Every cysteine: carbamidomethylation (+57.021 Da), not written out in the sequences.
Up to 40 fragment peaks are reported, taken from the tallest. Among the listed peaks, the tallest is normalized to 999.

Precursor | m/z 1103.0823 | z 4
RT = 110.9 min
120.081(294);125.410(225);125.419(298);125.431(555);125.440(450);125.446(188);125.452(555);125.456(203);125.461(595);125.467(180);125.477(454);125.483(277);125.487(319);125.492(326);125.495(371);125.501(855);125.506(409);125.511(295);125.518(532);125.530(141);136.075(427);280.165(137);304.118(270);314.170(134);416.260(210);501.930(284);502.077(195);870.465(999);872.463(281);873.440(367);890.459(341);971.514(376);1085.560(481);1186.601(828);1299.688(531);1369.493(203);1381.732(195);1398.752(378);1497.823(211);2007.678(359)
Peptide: LAELNSYVPVTAYTGPLVEDFLSGFQVVVLTNTPLEDQLR as its M+1 isotope
Estimated confidence: 0.90
Alternative assignments: n/a
Theoretical neutral mass: 4407.2890 Da
Matched intensity: 39%
Bonds covered: 10 of 39
Protein: Ubiquitin-like modifier-activating enzyme 1 (UBA1, P22314)
Residues: 135-174
Peak annotations: 416.260 is y3; 870.465 is y7; 971.514 is y8; 1085.560 is y9; 1186.601 is y10; 1299.688 is y11; 1398.752 is y12; 1497.823 is y13; 314.170 is b3; 890.459 is b8; 1381.732 is y12-NH3; 873.440 is b8-NH3; 120.081 is imm F; 136.075 is imm Y

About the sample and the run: The sample was prepared from Homo sapiens. Sample conditions: material: Burkitt lymphoma cells; extract: whole proteome; method: Q Exactive LC-MS/MS. Protein digestion was performed with trypsin. Fragmentation mode: HCD.